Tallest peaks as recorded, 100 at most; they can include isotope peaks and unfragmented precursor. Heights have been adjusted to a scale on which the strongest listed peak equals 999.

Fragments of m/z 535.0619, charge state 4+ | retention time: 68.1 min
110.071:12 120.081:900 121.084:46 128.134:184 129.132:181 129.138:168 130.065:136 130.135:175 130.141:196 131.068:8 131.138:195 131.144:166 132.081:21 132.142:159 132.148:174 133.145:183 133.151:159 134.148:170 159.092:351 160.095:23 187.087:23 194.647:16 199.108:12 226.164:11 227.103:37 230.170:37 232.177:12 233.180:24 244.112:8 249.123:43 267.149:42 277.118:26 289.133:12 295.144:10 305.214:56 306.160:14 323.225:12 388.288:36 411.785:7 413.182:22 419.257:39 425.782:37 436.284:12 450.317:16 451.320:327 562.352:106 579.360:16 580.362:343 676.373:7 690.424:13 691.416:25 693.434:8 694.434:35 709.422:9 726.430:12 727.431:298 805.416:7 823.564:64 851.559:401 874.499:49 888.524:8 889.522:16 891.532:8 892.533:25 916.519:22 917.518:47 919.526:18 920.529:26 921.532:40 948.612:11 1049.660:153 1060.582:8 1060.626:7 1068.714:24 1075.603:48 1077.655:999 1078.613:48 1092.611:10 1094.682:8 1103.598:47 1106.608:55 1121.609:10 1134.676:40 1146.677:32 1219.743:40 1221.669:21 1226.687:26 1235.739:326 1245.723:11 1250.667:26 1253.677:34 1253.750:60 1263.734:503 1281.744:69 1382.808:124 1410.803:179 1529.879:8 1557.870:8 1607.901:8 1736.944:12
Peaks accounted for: y(1) +K[TMTpro] 451.32, y(1)^2 226.16, y(2) +E 580.36, y(3) +F 727.43, y(4) +F 874.50, y(5) +W 1060.58, b(1) +[TMTpro]-N 419.26, b(2) +K[TMTpro] 851.56, b(3) +P 948.61, b(4) +E 1077.66, b(5) +W 1263.73, b(6) +F 1410.80, b(7) +F 1557.87, y(2)-H2O 562.35, y(3)-H2O 709.42, b(4)-NH3 1060.63, b(5)-H2O 1245.72, a(2) 823.56, a(4) 1049.66, a(5) 1235.74, a(6) 1382.81, a(7) 1529.88, PE-CO internal 199.11, PE internal 227.10, FE-CO internal 249.12, FF-CO internal 267.15, FE internal 277.12, FF internal 295.14, PEW internal 413.18, imm F 120.08, imm W 159.09, whole tag 305.21, tag reporter 128.13, tag reporter 129.13, tag reporter 129.14, tag reporter 130.14, tag reporter 130.14, tag reporter 131.14, tag reporter 131.14, tag reporter 132.14, tag reporter 132.15, tag reporter 133.15, tag reporter 133.15, tag reporter 134.15, imm F isotope 121.08, imm W isotope 160.10
Interpretation: [TMTpro]-NK[TMTpro]PEWFFEK[TMTpro] [high]
Modified residues: a TMTpro tag on the N-terminus, a TMTpro tag on K2 and a TMTpro tag on K9
Molecular formula: C84[13C]21H156N16[15N]6O24
Monoisotopic mass: 2136.2189 Da
Precursor mass error: -0.2 ppm
Protein: Glutathione S-transferase omega-1 (Gsto1, Q9Z339)
Organism: Rattus norvegicus
Residues the ladder does not order: none

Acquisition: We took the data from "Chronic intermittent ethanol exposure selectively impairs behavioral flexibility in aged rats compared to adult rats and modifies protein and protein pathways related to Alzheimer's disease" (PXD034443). Derived from Rattus norvegicus. Recorded for this sample: material: hippocampus; time: aged (70 weeks old at start); tmt mix: ethanol gavage and water gavage rats; fraction: 13. The protein sample was treated with trypsin for digestion. Measured on Q Exactive HF.